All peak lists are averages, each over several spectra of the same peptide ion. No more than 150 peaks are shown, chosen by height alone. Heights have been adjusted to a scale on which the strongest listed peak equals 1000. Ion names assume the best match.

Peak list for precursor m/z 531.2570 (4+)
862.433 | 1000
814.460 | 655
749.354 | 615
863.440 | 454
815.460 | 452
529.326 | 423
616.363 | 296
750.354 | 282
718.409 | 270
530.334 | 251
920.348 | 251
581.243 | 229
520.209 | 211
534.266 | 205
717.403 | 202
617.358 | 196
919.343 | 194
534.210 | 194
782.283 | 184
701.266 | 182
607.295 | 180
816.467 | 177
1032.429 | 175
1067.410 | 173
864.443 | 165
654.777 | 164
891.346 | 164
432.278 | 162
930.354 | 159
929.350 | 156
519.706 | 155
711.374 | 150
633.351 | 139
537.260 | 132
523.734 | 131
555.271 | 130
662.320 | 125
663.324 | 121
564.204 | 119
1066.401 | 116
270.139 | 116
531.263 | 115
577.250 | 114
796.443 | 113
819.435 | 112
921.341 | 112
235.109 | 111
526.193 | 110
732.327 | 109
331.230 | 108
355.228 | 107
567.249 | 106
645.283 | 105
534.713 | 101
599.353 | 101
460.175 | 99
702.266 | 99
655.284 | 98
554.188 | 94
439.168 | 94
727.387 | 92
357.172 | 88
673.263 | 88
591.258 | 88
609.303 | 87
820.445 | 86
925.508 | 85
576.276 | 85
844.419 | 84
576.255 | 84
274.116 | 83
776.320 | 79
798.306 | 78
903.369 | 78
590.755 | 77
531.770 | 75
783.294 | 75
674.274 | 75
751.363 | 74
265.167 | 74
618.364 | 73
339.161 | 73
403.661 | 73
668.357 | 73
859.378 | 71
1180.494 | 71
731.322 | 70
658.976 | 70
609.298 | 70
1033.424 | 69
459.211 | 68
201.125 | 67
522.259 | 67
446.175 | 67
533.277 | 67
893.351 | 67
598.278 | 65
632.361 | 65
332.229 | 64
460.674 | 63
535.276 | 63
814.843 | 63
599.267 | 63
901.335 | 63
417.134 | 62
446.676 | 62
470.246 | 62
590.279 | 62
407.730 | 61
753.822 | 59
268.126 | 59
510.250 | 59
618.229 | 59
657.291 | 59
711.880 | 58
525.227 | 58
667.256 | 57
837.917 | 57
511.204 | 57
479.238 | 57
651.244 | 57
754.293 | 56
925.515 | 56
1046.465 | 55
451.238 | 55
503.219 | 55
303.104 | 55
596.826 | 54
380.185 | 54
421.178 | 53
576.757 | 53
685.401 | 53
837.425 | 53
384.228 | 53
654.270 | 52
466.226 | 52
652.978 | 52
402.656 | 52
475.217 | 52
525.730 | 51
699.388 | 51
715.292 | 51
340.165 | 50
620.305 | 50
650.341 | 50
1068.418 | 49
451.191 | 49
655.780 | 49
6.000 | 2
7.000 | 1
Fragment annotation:
y8	814.460
y8 13C	815.460
y5	529.326
y6	616.363
y5 13C	530.334
b9-H2O²⁺	581.243
y7	717.403
y6 13C	617.358
b5	701.266
y8 13C2	816.467
b10²⁺	654.777
y4	432.278
b7 13C	930.354
b7	929.350
y13²⁺	711.374
int(PTSPTA)	555.271
b4	564.204
b8	1066.401
int(PTA)	270.139
y8-H2O	796.443
a2	235.109
y3	331.230
y6-NH3	599.353
b5 13C	702.266
b10²⁺ 13C	655.284
int(DWDH)	554.188
int(WDH)	439.168
int(SPTA)	357.172
a5	673.263
y9-H2O	925.508
b6	798.306
a5 13C	674.274
y5²⁺	265.167
y6 13C2	618.364
y17³⁺	658.976
int(DWD)	417.134
y8²⁺	407.730
b12²⁺	753.822
y13²⁺ 13C	711.880
y15²⁺ 13C	837.917
int(PMHL)	479.238
int(HPMH)	503.219
int(HLQ(+0.98))	380.185
a3	421.178
y15²⁺	837.425
y7-H2O	699.388
b10²⁺ 13C2	655.780
Peptide: FDWDHPMHLQ(+0.98)PTSPTAIK, probability 99%
Modifications: deamidation on Q10
Calculated mass: 2120.9990 Da
Explained intensity: 37%
Bond coverage: 13 of 17
Residues whose order the peaks leave open: D2-W3, L9-Q10, A16-K18

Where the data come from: Sample: Zea mays. These are CID spectra.